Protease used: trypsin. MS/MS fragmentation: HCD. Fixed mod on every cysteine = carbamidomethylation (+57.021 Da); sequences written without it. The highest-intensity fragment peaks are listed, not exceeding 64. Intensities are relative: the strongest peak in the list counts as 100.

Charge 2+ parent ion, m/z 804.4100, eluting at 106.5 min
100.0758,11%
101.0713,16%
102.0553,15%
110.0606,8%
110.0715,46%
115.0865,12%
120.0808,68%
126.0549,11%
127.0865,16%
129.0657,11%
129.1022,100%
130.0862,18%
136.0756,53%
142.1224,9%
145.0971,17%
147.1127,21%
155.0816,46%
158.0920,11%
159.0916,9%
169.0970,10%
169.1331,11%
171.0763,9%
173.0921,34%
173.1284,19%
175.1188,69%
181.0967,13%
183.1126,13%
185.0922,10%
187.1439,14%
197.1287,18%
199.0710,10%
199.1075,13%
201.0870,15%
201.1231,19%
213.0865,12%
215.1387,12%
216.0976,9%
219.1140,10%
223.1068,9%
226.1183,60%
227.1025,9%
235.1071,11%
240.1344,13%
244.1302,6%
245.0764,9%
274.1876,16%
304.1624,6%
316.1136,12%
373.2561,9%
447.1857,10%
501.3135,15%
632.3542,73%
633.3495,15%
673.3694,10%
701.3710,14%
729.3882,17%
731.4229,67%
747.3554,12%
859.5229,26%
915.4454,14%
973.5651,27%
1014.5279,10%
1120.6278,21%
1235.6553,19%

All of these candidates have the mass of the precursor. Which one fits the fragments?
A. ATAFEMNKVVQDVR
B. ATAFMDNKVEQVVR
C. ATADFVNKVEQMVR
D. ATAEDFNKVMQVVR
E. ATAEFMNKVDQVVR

Option: D; peptide: ATAEDFNKVMQVVR.

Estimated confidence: very likely, 90%
Annotation:
175.1188: y1
274.1876: y2
373.2561: y3
501.3135: y4
632.3542: y5
731.4229: y6
859.5229: y7
973.5651: y8
1120.6278: y9
1235.6553: y10
173.0921: b2
244.1302: b3
158.0920: y1-NH3
155.0816: b2-H2O
226.1183: b3-H2O
145.0971: a2
201.0870: int. AE
245.0764: int. ED
316.1136: int. AED
101.0713: Q immonium
102.0553: E immonium
120.0808: F immonium